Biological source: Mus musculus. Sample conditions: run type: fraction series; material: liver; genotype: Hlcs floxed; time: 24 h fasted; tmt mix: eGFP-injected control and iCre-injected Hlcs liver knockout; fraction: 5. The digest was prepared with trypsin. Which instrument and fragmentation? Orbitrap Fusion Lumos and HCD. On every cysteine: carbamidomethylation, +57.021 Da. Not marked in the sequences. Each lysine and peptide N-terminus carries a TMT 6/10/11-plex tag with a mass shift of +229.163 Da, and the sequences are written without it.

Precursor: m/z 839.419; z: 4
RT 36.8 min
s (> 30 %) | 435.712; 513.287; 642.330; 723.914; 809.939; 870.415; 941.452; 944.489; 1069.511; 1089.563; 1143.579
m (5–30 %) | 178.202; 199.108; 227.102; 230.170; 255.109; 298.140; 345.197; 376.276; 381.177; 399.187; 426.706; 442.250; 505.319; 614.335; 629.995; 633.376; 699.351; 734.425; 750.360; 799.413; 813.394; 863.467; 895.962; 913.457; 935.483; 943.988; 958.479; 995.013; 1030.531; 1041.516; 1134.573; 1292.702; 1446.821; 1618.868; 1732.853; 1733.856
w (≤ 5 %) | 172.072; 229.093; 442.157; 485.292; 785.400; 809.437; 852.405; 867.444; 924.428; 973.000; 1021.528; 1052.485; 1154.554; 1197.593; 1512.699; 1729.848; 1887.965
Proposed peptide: DPAEGNGAQPEATPGDGDKPEETQEK
Certainty: 0.99
Mods: only the fixed ones
Formula: C132[13C]12H227N34[15N]3O54
Calculated monoisotopic mass: 3353.6468 Da
Share of listed intensity explained: 86%
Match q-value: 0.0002
Fragment ions:
376.276	y1+
505.319	y2+
633.376	y3+
734.425	y4+
863.467	y5+
1089.563	y7+
1446.821	y8+
723.914	y8++
1618.868	y10+
809.939	y10++
867.444	y11++
895.962	y12++
1887.965	y13+
944.489	y13++
629.995	y13+++
995.013	y14++
1030.531	y15++
1143.579	y17++
345.197	b1+
442.250	b2+
513.287	b3+
642.330	b4+
699.351	b5+
813.394	b6+
870.415	b7+
941.452	b8+
1069.511	b9+
935.483	y13-H2O++
1021.528	y15-H2O++
1134.573	y17-H2O++
852.405	b7-H2O+
924.428	b8-NH3+
1052.485	b9-NH3+
485.292	a3+
614.335	a4+
785.400	a6+
913.457	a8+
1041.516	a9+
172.072	int. GN
199.108	int. TP
227.102	int. PE
229.093	int. GNG
298.140	int. PAE
399.187	int. PEAT
442.157	int. PGDGD
799.413	int. PGDGDK
230.170	cleaved tag